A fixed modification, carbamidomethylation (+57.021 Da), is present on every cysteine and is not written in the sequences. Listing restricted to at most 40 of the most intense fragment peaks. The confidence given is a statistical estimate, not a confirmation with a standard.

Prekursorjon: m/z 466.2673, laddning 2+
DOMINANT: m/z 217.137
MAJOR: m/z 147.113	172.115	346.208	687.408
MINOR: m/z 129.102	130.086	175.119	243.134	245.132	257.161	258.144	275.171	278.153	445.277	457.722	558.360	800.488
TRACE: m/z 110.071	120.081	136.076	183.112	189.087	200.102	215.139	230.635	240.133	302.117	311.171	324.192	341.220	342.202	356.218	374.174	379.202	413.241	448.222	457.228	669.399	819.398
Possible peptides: {"MLELVAQK": "99%"}
Modified residues: none
Elemental formula: C41H74N10O12S
Calculated monoisotopic mass: 930.5208 Da
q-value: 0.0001
Organism: Mus musculus
Precursor neutral mass: 930.520 Da
Annotation: 129.102 (y1-H2O); 130.086 (y1-NH3); 147.113 (y1); 200.102 (internal AQ); 215.139 (internal LE-CO); 217.137 (a2); 243.134 (internal LE); 245.132 (b2); 257.161 (y2-H2O); 258.144 (y2-NH3); 275.171 (y2); 324.192 (internal ELV-H2O); 342.202 (internal ELV); 346.208 (y3); 356.218 (internal LEL); 374.174 (b3); 413.241 (internal ELVA); 445.277 (y4); 558.360 (y5); 669.399 (y6-H2O); 687.408 (y6); 800.488 (y7)

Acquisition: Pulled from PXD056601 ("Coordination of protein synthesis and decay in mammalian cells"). This one is from Mus musculus. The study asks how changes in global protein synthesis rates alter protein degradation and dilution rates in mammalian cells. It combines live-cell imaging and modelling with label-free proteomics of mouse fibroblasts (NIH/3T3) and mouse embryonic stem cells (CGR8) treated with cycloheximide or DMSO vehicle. Protease: trypsin. How were the spectra acquired? On Orbitrap Exploris 480, using HCD.